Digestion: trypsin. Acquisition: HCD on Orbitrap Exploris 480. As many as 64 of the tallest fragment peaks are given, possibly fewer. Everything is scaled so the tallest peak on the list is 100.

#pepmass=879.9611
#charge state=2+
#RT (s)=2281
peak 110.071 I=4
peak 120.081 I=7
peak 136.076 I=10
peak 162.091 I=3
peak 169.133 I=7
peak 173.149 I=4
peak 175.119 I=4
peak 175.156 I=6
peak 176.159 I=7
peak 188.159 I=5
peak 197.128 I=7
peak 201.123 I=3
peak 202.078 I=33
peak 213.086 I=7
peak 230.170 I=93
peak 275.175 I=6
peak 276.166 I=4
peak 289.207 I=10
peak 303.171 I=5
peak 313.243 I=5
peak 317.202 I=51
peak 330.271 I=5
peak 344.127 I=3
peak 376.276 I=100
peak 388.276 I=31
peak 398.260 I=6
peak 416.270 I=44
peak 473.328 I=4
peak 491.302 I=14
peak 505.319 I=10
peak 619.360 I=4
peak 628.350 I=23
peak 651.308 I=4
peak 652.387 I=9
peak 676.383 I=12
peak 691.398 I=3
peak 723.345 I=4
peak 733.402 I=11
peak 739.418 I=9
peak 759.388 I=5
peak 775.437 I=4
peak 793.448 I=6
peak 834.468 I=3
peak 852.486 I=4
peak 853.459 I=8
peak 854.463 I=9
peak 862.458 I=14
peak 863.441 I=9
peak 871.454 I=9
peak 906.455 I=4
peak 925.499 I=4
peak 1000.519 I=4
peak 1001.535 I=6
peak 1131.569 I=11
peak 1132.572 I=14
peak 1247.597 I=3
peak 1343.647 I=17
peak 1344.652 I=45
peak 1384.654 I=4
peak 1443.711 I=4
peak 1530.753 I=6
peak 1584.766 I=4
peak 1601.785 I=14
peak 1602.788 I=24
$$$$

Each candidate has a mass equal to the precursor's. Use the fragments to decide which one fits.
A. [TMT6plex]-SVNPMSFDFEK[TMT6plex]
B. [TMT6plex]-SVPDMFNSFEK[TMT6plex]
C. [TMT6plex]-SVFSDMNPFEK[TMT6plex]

[TMT6plex]-SVPDMFNSFEK[TMT6plex], option B.

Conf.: 0.99
Ions assigned: 120.081 -> immonium F | 169.133 -> VP-28 internal | 197.128 -> VP internal | 213.086 -> PD internal | 230.170 -> intact tag | 289.207 -> a1 | 317.202 -> b1 | 344.127 -> PDM internal | 376.276 -> y1 | 388.276 -> a2 | 398.260 -> b2-18 | 416.270 -> b2 | 505.319 -> y2 | 628.350 -> b4 | 652.387 -> y3 | 739.418 -> y4 | 759.388 -> b5 | 853.459 -> y5 | 854.463 -> y5 iso1 | 871.454 -> precursor-17^2+ | 906.455 -> b6 | 1000.519 -> y6 | 1131.569 -> y7 | 1132.572 -> y7 iso1 | 1343.647 -> y9